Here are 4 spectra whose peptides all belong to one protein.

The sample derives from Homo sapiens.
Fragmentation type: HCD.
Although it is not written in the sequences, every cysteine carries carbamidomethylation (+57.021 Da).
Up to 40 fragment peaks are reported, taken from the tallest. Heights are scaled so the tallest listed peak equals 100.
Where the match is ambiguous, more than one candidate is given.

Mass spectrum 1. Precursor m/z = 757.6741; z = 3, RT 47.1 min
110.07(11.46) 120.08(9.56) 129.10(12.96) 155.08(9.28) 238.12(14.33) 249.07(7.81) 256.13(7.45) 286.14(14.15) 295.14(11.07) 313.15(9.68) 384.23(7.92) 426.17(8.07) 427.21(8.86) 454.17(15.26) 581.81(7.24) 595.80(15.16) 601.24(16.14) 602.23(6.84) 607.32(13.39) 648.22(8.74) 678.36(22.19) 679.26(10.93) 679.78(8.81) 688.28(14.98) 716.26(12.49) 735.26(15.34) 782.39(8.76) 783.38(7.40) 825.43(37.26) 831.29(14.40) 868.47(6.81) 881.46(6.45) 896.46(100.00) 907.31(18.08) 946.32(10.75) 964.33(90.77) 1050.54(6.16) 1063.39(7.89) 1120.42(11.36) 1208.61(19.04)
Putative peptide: DGLLAHAFAPGTGVGGDSHFDDD
Conf.: 99%
Marked peaks:
  110.07 immonium H
  120.08 immonium F
  155.08 int PG
  238.12 int PGT-H2O
  249.07 y2
  256.13 int PGT
  286.14 b3
  313.15 int PGTG
  595.80 b13-H2O 2+
  602.23 y12-H2O 2+
  607.32 b6
  648.22 y5
  678.36 b7
  679.26 y14-H2O 2+
  688.28 y14 2+
  735.26 y6
  825.43 b8
  868.47 a9
  896.46 b9
  907.31 y8
  946.32 y9-H2O
  964.33 y9
  1050.54 b11
  1063.39 y10
  1120.42 y11
  1208.61 b13

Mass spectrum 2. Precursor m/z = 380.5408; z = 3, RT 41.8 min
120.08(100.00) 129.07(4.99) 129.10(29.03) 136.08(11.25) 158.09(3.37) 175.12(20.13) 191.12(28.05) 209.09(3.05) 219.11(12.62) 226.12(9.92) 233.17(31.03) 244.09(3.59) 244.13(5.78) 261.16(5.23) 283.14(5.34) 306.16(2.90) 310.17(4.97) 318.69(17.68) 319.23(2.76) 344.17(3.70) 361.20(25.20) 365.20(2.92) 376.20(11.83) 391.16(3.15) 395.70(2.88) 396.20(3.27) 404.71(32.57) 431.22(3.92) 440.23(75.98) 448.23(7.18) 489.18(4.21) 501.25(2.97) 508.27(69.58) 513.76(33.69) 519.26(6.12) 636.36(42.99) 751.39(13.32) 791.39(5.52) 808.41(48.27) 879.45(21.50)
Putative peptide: IFAGDKFWR
Conf.: 99%
Marked peaks:
  120.08 immonium F
  129.07 int AG
  158.09 y1-NH3
  175.12 y1
  191.12 int FA-CO
  219.11 int FA
  233.17 a2
  244.09 int AGD
  244.13 int DK
  261.16 b2
  310.17 y4-NH3 2+
  318.69 y4 2+
  344.17 y2-NH3
  361.20 y2
  376.20 y5 2+
  391.16 int FAGD
  395.70 y6-H2O 2+
  404.71 y6 2+
  431.22 y7-H2O 2+
  440.23 y7 2+
  508.27 y3
  513.76 y8 2+
  636.36 y4
  751.39 y5
  791.39 y6-NH3
  808.41 y6
  879.45 y7

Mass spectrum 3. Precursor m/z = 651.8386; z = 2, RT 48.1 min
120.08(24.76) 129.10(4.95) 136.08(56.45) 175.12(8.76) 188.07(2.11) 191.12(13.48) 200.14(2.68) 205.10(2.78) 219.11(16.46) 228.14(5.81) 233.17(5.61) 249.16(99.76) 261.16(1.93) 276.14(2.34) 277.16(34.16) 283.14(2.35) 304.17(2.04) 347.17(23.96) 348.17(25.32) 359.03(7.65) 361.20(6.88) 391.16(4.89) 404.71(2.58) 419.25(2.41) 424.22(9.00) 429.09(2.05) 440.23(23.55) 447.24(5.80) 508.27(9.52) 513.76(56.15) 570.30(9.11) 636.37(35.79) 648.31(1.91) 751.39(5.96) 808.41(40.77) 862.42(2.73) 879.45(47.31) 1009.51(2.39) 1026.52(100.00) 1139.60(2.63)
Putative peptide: YIFAGDKFWR
Conf.: 99%
Marked peaks:
  120.08 immonium F
  136.08 immonium Y
  175.12 y1
  191.12 int FA-CO
  219.11 int FA
  233.17 int IF-CO
  249.16 a2
  261.16 int IF
  276.14 int FAG
  277.16 b2
  361.20 y2
  391.16 int FAGD
  404.71 y6 2+
  424.22 b3
  440.23 y7 2+
  508.27 y3
  513.76 y8 2+
  570.30 y9 2+
  636.37 y4
  751.39 y5
  808.41 y6
  862.42 y7-NH3
  879.45 y7
  1026.52 y8
  1139.60 y9

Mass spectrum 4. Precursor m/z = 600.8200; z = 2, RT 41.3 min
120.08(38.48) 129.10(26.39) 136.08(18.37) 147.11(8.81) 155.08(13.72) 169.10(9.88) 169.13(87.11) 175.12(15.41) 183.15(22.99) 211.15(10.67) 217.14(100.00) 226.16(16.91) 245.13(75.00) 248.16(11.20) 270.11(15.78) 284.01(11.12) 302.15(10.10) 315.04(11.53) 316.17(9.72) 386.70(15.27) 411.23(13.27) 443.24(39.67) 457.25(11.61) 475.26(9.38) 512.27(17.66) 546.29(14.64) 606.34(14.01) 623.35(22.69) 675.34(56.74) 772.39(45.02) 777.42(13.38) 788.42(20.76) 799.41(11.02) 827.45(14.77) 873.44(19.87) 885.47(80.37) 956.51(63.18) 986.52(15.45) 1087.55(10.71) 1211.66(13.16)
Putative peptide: LMAPIYTYTK
Conf.: 90%
Marked peaks:
  129.10 y1-H2O
  136.08 immonium Y
  147.11 y1
  169.10 int AP
  183.15 int PI-CO
  211.15 int PI
  217.14 a2
  245.13 b2
  248.16 y2
  316.17 b3
  411.23 y3
  443.24 y7 2+
  475.26 int PIYT
  512.27 y4
  675.34 y5
  788.42 y6
  885.47 y7
  956.51 y8
  1087.55 y9

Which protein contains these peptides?
72 kDa type IV collagenase (MMP2, P08253).

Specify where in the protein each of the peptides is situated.
DGLLAHAFAPGTGVGGDSHFDDD (188-210), LMAPIYTYTK (420-429), YIFAGDKFWR (581-590), IFAGDKFWR (582-590).

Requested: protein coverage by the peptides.
43 of 660 residues covered (7%).